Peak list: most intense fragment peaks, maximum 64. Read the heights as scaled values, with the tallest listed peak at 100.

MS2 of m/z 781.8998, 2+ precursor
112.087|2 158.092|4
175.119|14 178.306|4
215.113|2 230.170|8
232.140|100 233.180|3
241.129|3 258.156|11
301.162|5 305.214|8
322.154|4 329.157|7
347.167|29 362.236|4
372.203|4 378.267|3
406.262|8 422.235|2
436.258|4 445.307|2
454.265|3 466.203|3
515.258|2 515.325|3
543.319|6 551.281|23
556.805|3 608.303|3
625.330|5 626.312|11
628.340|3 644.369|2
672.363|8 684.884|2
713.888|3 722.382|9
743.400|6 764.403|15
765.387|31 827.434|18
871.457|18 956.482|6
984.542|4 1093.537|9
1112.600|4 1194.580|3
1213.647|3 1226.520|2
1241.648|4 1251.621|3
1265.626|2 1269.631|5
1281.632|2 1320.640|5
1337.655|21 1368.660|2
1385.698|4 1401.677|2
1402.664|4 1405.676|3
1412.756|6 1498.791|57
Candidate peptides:
#1 (+304.21)-THEAQIQEM(+15.99)R	0.99
Chemical formula: C58[13C]7H108N18[15N]2O22S
Precursor mass error: +0.5 ppm
Matched intensity: 27%
Backbone bonds with an ion: 9 of 9
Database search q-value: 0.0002
Assigned peaks:
112.087 Imm-R-NH3
158.092 y1-NH3
175.119 y1
258.156 y2-CH4SO
305.214 tag ion
322.154 y2
378.267 a1
406.262 b1
515.258 y4-CH4SO
515.325 a2
543.319 b2
556.805 b7(2+)
628.340 y5-CH4SO
644.369 a3
672.363 b3
743.400 b4
827.434 y7-CH4SO
871.457 b5
956.482 y8-CH4SO
984.542 b6
1093.537 y9-CH4SO
1112.600 b7
1213.647 a8
1241.648 b8

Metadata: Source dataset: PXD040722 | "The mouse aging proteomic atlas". Sample: Mus musculus. Sample conditions: strain: C57BL/6J; genotype: wild type; mixed in run: ages 6, 15, 24 and 30 months. Protease: trypsin. The data come from Orbitrap Fusion Lumos.